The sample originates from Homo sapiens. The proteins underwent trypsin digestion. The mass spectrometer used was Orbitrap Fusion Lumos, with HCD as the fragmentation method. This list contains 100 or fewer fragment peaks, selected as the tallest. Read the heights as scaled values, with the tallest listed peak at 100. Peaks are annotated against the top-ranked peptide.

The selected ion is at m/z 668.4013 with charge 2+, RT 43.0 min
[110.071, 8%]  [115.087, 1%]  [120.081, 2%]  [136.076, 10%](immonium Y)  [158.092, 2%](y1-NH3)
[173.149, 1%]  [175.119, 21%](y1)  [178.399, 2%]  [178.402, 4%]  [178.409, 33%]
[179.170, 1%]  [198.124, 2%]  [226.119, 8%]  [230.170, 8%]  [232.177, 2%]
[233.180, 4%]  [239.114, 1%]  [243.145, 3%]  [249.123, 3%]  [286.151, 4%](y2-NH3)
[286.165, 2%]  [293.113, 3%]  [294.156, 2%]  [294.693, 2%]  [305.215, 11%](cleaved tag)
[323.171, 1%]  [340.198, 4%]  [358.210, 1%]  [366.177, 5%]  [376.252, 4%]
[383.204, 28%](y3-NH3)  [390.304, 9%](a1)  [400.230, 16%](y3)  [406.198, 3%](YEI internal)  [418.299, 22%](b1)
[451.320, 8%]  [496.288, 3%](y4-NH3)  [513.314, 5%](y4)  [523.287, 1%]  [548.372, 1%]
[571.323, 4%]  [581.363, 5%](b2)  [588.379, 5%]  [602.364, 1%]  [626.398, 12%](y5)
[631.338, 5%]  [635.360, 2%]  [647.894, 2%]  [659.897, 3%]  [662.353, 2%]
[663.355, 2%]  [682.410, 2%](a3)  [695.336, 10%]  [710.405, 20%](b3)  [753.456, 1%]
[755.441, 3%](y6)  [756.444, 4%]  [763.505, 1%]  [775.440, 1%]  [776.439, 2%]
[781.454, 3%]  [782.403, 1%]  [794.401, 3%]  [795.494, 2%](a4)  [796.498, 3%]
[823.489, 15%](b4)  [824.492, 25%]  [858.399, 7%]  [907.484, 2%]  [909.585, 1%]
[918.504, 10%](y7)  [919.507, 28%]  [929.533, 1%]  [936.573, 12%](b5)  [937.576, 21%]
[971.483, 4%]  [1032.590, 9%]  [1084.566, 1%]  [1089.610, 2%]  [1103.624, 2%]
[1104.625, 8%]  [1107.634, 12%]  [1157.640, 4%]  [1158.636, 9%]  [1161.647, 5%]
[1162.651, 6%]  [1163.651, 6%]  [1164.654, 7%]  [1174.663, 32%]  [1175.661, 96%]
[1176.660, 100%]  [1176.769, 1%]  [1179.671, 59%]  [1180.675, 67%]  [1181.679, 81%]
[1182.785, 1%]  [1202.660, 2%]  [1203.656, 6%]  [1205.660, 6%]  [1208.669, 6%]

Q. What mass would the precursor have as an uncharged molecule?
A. The value is 1334.788 Da, the product of (m/z − 1.00728) and 2.

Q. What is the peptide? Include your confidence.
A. (tmtpro)-IYEILPQR
Certainty: confident

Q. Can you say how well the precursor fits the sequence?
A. By calculation the m/z is 668.4014, which means an error of -0.2 ppm.

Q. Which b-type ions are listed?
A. b1, b2, b3, b4 and b5.

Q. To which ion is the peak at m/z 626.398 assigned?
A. What appears at m/z 626.398 is y5, namely the last 5 residues (ILPQR), charge 1+.

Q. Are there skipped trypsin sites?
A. There are none.